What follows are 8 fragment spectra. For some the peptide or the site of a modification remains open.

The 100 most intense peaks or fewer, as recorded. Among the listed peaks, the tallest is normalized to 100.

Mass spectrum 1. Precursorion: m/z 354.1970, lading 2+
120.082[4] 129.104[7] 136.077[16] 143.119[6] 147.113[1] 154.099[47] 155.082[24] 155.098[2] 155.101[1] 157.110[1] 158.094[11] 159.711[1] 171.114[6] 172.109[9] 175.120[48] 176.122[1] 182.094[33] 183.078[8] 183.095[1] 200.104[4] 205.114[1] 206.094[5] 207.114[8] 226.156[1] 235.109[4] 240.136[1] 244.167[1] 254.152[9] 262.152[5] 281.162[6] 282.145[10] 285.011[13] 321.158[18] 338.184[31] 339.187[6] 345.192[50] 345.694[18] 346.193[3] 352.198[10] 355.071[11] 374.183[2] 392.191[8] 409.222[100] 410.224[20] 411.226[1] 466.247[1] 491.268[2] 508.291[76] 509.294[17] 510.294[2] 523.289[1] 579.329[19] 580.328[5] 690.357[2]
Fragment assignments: no assignments
Top hit: not identified

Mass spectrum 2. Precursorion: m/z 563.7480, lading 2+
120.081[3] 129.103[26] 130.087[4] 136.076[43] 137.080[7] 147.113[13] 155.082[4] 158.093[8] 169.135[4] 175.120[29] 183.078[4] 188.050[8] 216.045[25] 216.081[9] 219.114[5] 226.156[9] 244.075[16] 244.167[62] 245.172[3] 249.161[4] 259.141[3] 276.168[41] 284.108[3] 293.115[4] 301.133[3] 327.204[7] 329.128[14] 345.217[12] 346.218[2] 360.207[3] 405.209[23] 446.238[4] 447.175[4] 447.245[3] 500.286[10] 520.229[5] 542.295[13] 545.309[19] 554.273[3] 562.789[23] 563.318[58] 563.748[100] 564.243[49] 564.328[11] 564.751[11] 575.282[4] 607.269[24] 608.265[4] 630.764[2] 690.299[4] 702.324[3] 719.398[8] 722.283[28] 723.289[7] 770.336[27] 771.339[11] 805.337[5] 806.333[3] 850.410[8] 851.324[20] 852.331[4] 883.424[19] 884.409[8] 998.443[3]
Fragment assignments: no assignments
Top hit: none found

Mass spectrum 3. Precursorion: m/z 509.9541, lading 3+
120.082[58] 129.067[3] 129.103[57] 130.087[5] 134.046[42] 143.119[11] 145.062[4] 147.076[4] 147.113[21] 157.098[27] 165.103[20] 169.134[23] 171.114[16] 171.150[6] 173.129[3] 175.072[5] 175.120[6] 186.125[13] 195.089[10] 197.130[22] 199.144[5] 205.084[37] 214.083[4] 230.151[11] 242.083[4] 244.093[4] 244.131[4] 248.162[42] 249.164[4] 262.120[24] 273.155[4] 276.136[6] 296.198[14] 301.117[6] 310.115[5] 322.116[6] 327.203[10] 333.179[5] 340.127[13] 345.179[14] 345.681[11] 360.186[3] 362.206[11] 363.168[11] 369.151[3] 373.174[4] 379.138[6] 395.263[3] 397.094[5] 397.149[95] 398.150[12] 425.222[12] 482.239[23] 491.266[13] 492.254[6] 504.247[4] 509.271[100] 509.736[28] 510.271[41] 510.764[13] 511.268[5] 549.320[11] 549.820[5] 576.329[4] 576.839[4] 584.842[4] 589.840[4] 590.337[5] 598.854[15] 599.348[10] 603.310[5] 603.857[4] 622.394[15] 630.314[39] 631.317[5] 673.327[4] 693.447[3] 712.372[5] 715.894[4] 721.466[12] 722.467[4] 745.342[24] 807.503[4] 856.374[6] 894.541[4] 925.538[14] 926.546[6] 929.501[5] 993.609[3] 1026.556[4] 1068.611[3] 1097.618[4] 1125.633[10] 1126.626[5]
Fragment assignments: no assignments
Top hit: no peptide assigned

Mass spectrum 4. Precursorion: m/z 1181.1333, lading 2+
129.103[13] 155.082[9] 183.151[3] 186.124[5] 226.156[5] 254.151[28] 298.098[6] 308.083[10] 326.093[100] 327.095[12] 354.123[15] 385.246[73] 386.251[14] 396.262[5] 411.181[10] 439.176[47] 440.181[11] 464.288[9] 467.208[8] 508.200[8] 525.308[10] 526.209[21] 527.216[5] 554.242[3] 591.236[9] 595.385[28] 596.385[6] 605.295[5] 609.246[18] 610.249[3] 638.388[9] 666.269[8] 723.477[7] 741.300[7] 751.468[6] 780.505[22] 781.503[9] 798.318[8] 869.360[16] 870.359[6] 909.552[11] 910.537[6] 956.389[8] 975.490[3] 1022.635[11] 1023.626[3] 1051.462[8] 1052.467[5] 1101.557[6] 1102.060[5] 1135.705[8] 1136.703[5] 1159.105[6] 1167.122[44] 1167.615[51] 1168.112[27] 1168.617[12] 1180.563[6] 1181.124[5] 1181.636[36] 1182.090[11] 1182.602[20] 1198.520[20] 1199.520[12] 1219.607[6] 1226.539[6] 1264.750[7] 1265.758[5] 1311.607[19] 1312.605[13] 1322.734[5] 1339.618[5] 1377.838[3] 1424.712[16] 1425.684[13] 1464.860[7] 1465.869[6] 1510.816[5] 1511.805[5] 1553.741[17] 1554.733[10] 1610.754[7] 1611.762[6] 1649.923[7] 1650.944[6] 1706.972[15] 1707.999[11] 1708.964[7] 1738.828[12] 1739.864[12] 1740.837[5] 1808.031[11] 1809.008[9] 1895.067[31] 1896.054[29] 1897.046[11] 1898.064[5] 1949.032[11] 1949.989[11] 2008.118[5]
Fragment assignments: no assignments
Top hit: no confident match

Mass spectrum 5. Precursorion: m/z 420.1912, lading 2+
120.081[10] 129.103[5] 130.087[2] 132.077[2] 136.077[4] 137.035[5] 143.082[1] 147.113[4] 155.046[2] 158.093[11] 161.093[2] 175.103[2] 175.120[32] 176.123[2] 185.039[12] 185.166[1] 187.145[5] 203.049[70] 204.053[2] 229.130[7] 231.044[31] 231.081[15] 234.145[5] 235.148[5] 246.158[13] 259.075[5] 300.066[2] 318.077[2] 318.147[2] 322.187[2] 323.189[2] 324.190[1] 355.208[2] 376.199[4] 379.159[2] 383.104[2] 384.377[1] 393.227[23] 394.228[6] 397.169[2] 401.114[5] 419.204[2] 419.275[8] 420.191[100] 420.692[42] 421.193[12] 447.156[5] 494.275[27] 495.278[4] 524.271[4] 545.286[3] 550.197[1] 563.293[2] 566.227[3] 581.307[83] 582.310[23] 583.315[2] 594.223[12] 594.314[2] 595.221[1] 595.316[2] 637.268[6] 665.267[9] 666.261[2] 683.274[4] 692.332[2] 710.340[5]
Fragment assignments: no assignments
Top hit: unidentified

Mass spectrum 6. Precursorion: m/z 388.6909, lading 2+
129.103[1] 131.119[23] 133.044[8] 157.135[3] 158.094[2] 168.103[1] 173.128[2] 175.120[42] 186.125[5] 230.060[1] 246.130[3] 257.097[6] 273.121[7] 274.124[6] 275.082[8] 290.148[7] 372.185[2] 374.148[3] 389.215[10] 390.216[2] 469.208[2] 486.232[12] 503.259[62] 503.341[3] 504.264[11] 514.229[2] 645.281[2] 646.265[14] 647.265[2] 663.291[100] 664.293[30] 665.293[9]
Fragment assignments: no assignments
Top hit: unidentified

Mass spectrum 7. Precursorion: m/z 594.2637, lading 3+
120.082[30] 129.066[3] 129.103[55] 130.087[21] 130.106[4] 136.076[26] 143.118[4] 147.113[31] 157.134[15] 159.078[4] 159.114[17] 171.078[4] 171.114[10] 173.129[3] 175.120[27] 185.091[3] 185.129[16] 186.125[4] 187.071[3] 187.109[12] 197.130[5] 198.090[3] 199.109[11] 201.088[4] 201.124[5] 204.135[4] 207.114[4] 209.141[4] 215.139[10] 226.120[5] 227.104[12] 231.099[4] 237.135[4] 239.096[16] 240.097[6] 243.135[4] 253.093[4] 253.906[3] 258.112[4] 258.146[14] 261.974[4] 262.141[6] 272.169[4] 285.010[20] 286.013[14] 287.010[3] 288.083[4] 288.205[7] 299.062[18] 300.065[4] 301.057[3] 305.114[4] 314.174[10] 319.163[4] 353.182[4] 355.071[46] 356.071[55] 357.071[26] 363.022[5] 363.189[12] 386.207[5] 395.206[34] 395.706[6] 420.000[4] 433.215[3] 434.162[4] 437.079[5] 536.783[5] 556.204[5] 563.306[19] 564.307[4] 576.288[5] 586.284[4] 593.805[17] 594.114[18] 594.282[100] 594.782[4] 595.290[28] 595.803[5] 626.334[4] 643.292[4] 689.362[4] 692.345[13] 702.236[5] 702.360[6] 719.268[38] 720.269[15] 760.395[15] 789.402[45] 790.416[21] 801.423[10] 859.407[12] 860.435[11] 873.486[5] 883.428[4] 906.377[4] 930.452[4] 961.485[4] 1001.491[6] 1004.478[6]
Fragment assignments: no assignments
Top hit: unidentified

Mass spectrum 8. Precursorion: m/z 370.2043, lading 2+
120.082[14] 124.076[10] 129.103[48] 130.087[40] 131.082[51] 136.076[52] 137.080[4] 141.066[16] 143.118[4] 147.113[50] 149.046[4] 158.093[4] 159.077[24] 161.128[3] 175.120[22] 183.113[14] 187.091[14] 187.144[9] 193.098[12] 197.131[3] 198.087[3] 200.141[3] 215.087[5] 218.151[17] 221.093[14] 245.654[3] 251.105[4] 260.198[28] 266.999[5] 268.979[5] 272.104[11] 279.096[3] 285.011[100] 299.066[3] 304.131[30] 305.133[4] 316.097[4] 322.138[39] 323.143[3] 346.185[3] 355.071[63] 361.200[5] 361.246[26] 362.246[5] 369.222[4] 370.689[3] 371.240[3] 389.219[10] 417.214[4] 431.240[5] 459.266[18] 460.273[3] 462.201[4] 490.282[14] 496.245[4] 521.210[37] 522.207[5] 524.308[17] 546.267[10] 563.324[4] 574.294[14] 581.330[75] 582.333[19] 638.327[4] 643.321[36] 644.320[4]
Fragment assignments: 129.10 [y1-H2O], 130.09 [y1-NH3], 131.08 [a2], 136.08 [immonium Y], 137.08 [immonium Y M+1], 141.07 [b2-H2O], 147.11 [y1], 159.08 [b2], 198.09 [b3-H2O], 260.20 [y2], 304.13 [internal-TGY-H2O], 305.13 [internal-TGY-H2O M+1], 322.14 [internal-TGY], 323.14 [internal-TGY M+1], 361.20 [precursor-H2O(2+)], 361.25 [y3], 362.25 [y3 M+1], 462.20 [b5-H2O], 524.31 [y4], 563.32 [y5-H2O], 581.33 [y5], 582.33 [y5 M+1]
Top hit: GTGYTIK (confidence 90%)
Formula: C33H54N8O11 | Residues the ladder does not order: G1-T2

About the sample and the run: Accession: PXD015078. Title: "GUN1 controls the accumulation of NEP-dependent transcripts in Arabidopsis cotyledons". organism=Arabidopsis thaliana. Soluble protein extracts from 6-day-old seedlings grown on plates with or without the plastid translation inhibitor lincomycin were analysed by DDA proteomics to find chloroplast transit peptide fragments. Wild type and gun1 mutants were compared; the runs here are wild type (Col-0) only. Protease for the digest: trypsin. These spectra were measured on Q Exactive.